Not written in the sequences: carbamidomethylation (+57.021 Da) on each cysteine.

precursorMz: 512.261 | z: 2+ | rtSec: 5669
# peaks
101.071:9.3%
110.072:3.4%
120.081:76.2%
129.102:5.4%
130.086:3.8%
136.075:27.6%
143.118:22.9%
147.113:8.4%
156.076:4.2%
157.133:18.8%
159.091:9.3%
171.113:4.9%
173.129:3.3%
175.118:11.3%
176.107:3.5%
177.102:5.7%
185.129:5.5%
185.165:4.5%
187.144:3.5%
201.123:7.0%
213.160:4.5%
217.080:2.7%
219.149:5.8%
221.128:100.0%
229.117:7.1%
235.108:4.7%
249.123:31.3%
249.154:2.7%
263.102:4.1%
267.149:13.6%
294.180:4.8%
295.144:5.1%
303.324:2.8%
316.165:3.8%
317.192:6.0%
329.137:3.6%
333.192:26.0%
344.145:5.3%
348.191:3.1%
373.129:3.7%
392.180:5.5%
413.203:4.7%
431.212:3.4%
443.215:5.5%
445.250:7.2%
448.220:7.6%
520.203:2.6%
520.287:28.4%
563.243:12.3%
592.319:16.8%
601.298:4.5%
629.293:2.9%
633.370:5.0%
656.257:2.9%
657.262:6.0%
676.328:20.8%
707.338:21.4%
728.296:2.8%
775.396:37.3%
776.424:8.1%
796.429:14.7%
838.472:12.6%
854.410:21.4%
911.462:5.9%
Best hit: TFVLDDWK (prob. 99%)
Chemical formula: C49H70N10O14
Calculated mass: 1022.5073 Da
Intensity explained: 51%
Cleavages seen: 6 of 7
Precursor neutral mass: 1022.507 Da
Termini: one end was not made by the enzyme
Order not fixed by the main ion series: T1-F2
Peak annotations:
a(2): 221.13
imm. F: 120.08
y(6): 775.40
b(2): 249.12
y(2): 333.19
y(5): 676.33
y(4): 563.24
imm. W: 159.09
y(1): 147.11
y(3): 448.22
internal-LD: 229.12
internal-LD-CO: 201.12
internal-VLDD: 443.22
y(1)-H2O: 129.10
internal-LDD: 344.15
internal-VL: 213.16
internal-VL-CO: 185.17
y(1)-NH3: 130.09
y(2)-NH3: 316.17
b(3): 348.19

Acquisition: The sample was digested using trypsin. Fragmentation was done with HCD.